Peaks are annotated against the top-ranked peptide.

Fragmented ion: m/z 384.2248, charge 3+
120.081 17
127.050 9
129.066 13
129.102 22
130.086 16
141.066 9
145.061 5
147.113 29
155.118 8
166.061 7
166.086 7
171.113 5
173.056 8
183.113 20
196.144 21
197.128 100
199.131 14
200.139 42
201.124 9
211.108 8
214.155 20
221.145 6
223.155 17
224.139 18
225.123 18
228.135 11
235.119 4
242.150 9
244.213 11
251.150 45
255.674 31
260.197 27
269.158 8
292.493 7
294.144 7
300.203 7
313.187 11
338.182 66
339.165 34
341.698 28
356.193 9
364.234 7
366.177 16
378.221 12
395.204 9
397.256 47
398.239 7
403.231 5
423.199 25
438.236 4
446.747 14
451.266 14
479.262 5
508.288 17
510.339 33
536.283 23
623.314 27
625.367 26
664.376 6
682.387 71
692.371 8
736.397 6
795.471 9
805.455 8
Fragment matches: 147.11 [y1 +K] | 260.20 [y2 +L] | 397.26 [y3 +H] | 199.13 [y3++] | 510.34 [y4 +I] | 255.67 [y4++] | 625.37 [y5 +D] | 313.19 [y5++] | 682.39 [y6 +G] | 341.70 [y6++] | 795.47 [y7 +L] | 398.24 [y7++] | 242.15 [b2 +QL] | 356.19 [b3 +N] | 129.10 [y1-H2O] | 130.09 [y1-NH3] | 664.38 [y6-H2O] | 446.75 [y8-NH3++] | 224.14 [b2-H2O] | 225.12 [b2-NH3] | 338.18 [b3-H2O] | 339.17 [b3-NH3] | 451.27 [b4-H2O] | 508.29 [b5-H2O] | 623.31 [b6-H2O] | 736.40 [b7-H2O] | 214.16 [a2] | 378.22 [parent-H2O+++] | 145.06 [int(GD-CO)] | 171.11 [int(LG)] | 173.06 [int(GD)] | 200.14 [int(LN-CO)] | 223.16 [int(IH-CO)] | 228.14 [int(LN)] | 251.15 [int(IH)] | 364.23 [int(IHL)] | 366.18 [int(DIH)] | 423.20 [int(GDIH)] | 479.26 [int(DIHL)]
Assignment: QLNLGDIHLK 0.99
Modified residues: none | Formula: C51H87N15O15 | Calculated monoisotopic mass: 1149.6506 Da | Error: +1.7 ppm | Bonds covered: 8 of 9 | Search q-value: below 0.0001 | Protein's organism: Entamoeba histolytica | Measured neutral mass: 1149.653 Da

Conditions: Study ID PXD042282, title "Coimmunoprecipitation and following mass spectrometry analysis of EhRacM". This sample is of Entamoeba histolytica HM-1:IMSS origin. The sample: strain: HM-1:IMSS; material: trophozoites; genotype: empty vector (pEhEx-HA mock); treatment: DSP crosslinking; medium: BIS medium; extract: anti-HA co-immunoprecipitation eluate. The proteins were cleaved with trypsin. Instrument used: Orbitrap Fusion Lumos.